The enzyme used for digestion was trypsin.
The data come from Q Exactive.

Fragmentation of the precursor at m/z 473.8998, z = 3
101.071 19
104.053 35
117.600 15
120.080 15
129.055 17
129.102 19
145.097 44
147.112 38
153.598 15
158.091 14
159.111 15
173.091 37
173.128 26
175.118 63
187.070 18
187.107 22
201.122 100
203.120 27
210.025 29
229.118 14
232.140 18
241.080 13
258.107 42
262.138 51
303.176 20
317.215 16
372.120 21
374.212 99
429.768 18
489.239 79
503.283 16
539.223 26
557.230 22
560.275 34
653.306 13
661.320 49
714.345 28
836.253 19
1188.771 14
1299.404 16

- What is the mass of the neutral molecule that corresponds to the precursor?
  Result 1418.678 Da; calc: (m/z − 1.00728) × 3.

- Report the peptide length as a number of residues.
  Peptide length = 14 residues.

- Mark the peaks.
  101.071  a1
104.053  immonium M
145.097  internal AT-CO
158.091  y1-NH3
159.111  internal VS-CO
173.091  internal AT
173.128  internal SI-CO
175.118  y1
187.070  internal AD
187.107  internal VS
201.122  internal SI
232.140  y2
241.080  b2-NH3
258.107  b2
303.176  y3
372.120  b3-NH3
374.212  y4
489.239  y5
557.230  b5-H2O
560.275  y6
661.320  y7
714.345  y8-H2O

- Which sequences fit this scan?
  QEMVSIATADAAGR - high

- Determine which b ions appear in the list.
  b2.